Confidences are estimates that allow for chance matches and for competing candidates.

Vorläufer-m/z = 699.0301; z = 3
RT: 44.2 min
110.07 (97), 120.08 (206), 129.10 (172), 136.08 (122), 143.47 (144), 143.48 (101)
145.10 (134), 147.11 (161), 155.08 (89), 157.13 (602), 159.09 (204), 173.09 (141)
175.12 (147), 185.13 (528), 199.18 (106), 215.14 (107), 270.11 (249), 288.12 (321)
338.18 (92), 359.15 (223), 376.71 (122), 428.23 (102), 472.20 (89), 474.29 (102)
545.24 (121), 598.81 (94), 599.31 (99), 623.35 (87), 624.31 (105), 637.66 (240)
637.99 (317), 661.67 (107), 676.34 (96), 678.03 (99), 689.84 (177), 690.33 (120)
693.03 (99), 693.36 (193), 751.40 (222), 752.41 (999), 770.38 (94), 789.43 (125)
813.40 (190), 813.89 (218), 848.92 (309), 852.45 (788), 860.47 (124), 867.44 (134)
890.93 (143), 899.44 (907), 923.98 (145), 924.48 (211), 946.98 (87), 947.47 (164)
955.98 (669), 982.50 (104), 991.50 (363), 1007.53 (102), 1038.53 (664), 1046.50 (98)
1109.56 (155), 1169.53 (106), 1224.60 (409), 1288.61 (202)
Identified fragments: y1 = 147.11, y3 = 428.23, y6 = 752.41, y6^2+ = 376.71, y8 = 1046.50, y10 = 1288.61, y13^2+ = 813.40, y14^2+ = 848.92, y15^2+ = 899.44, y16^2+ = 955.98, y16^3+ = 637.66, y17^2+ = 991.50, b2 = 185.13, b11^2+ = 598.81, y1-H2O = 129.10, y15-CH4SO^2+ = 867.44, y15-NH3^2+ = 890.93, y16-CH4SO^2+ = 923.98, y16-H2O^2+ = 946.98, y16-NH3^2+ = 947.47, y17-H2O^2+ = 982.50, a2 = 157.13, prec-H2O^3+ = 693.03, internal TA-CO = 145.10, internal TA-H2O = 155.08, internal TA = 173.09, internal LT = 215.14, internal SHI = 338.18, Imm-H = 110.07, Imm-F = 120.08, b11^2+ isotope = 599.31, y16^3+ isotope = 637.99, prec-H2O^3+ isotope = 693.36, y13^2+ isotope = 813.89, y16-CH4SO^2+ isotope = 924.48
Ranking:
* LALTASHINQM(ox)FPNIH(cam)SK [0.75]
Observed mass: 2094.068 Da

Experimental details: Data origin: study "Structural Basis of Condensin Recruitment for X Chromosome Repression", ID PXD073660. Species sampled: Caenorhabditis elegans. Sample conditions: treatment: BS3 cross-linking; dose: 0.5 mM BS3; extract: in-gel trypsin digest of cross-linked bands. Cleaved with trypsin. For these measurements the instrument was Orbitrap Ascend.